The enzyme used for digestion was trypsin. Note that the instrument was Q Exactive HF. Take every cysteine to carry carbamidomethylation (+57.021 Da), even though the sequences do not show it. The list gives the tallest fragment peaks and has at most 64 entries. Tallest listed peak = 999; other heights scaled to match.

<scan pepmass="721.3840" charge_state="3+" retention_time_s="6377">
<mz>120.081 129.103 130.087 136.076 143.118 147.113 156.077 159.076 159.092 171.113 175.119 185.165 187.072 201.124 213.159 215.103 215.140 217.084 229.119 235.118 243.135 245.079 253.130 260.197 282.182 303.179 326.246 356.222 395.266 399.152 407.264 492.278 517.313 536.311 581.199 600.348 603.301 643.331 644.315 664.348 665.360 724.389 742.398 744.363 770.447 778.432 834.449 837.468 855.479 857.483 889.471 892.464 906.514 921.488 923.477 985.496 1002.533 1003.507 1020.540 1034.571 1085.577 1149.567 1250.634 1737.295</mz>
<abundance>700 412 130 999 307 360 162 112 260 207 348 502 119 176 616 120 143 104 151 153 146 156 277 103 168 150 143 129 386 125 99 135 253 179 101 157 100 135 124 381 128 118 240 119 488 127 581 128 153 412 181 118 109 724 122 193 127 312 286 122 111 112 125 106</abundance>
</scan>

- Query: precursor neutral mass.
  Mass (neutral) 2161.130 Da, computed as (m/z − 1.00728) × 3.

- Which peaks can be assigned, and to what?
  {"175.119": "y1", "303.179": "y2", "517.313": "y4", "664.348": "y5", "834.449": "y7", "921.488": "y8", "1034.571": "y9", "1250.634": "y11", "213.159": "b2", "326.246": "b3", "742.398": "b7", "855.479": "b8", "600.348": "y5-CH4SO", "857.483": "y8-CH4SO", "724.389": "b7-H2O", "837.468": "b8-H2O", "185.165": "a2", "356.222": "internal LLE"}

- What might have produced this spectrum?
  VLLETADLGTDLSGIM[+15.9949]TLQR
Posterior probability: 0.99

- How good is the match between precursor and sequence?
  Compared with the calculated m/z (721.3840), the error amounts to +0.1 ppm.

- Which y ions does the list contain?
  y1, y2, y4, y5, y7, y8, y9 and y11.